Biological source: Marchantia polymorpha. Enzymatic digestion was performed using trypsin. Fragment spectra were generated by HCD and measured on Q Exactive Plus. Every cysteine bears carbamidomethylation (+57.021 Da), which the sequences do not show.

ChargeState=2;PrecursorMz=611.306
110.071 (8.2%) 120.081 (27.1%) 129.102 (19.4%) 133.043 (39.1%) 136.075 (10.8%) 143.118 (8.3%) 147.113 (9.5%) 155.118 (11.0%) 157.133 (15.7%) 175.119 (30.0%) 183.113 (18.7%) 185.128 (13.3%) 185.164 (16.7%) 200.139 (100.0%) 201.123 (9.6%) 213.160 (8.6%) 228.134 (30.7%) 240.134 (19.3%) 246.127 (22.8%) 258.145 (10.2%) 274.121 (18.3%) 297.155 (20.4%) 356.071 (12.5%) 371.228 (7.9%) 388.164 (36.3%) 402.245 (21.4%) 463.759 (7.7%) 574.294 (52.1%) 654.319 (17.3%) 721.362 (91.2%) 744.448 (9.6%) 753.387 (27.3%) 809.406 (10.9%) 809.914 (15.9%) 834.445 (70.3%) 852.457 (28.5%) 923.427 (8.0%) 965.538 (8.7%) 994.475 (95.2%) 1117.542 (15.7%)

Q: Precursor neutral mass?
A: Subtract 1.00728 from the m/z and multiply the result by 2: 1220.597 Da.

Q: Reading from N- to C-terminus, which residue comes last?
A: The residue is arginine (R).

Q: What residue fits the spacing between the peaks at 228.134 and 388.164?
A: The observed gap, 160.030, agrees with the residue mass of cysteine (C) with carbamidomethylation, 160.031.

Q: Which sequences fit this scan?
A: NLCLFGDQVR, very strong, 99%

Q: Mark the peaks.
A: [(175.119, "y1"), (402.245, "y3"), (574.294, "y5"), (721.362, "y6"), (834.445, "y7"), (994.475, "y8"), (228.134, "b2"), (388.164, "b3"), (200.139, "a2"), (246.127, "int LC-CO"), (274.121, "int LC"), (120.081, "Imm-F"), (133.043, "Imm-C(cam)")]

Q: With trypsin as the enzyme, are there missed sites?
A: It has none.